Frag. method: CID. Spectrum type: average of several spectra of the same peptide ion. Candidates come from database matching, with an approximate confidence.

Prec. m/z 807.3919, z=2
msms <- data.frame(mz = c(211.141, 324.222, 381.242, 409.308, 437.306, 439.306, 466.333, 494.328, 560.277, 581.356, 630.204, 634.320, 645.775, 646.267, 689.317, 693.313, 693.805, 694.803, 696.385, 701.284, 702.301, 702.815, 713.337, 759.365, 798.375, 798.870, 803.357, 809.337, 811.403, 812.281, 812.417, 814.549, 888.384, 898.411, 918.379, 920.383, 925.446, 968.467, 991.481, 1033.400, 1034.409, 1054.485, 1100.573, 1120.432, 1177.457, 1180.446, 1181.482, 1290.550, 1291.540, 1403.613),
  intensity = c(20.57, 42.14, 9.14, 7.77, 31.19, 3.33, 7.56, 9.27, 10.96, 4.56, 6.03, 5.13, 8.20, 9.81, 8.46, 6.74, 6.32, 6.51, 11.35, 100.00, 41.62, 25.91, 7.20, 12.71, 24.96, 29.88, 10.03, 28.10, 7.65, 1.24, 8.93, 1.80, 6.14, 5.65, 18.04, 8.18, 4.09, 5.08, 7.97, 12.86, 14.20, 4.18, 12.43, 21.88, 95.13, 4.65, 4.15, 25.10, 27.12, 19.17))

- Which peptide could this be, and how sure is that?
  PLLIGSDDNEEANAR
Confidence: 0.99

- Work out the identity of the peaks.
  1177.457 = y11 | 324.222 = b3 | 702.301 = y13^2 | 437.306 = b4 | 798.870 = p-NH3^2 | 1291.540 = y12 isotope | 1290.550 = y12 | 798.375 = p-H2O^2 | 1120.432 = y10 | 211.141 = b2 | 1403.613 = y13 | 918.379 = y8 | 1034.409 = y9 isotope | 1033.400 = y9 | 696.385 = b7 | 560.277 = y5 | 803.357 = y7 | 646.267 = y12^2 isotope | 494.328 = b5 | 689.317 = y6 | 645.775 = y12^2 | 409.308 = a4 | 811.403 = b8 | 466.333 = a5 | 693.313 = y13-H2O^2 | 693.805 = y13-NH3^2 | 581.356 = b6 | 1054.485 = b10 | 925.446 = b9

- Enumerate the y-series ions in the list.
  y5, y6, y7, y8, y9, y10, y11, y12 and y13.

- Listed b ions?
  b2, b3, b4, b5, b6, b7, b8, b9 and b10.